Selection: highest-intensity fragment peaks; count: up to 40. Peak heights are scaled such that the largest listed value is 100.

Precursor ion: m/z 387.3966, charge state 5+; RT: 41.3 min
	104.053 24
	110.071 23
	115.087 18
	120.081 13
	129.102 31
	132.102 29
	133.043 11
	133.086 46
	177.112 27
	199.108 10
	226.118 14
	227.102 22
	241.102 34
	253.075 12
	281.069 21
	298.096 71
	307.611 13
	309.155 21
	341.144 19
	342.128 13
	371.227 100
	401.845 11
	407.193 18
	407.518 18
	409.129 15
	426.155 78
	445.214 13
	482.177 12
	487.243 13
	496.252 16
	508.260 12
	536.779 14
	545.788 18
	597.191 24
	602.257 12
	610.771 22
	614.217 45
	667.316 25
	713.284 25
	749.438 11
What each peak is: 132.102 y1 +L | 298.096 b2 +C[Carbamidomethyl]H | 426.155 b3 +Q | 614.217 b5 +MG | 307.611 b5²⁺ | 713.284 b6 +V | 610.771 b10²⁺ | 407.518 b10³⁺ | 667.316 b11²⁺ +L | 445.214 b11³⁺ | 409.129 b3-NH3 | 597.191 b5-NH3 | 602.257 b10-NH3²⁺ | 133.043 a1 | 199.108 internal-PE-CO | 227.102 internal-PE | 341.144 internal-PEN | 508.260 internal-VHRD | 104.053 M immonium | 110.071 H immonium
Likeliest peptide: C[Carbamidomethyl]HQMGVVHRDLKPENL - strong
PTMs: carbamidomethylation on C1; Mass error: +0.4 ppm; Matched intensity: 53%; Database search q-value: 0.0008; Measured neutral mass: 1931.947 Da; Cleavage: one end was not made by the enzyme; Order not fixed by the main ion series: C1-H2, M4-G5, V7-D10, K12-N15

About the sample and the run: Source species: Homo sapiens. Experimental condition: material: prefrontal cortex, sarkosyl-insoluble filament extract; clinical group: FTLD-TDP type C; extract: sarkosyl-insoluble, chymotrypsin digest; fraction: 4. Proteins were cut into peptides with chymotrypsin. Instrument: Q Exactive Plus (fragmentation by HCD).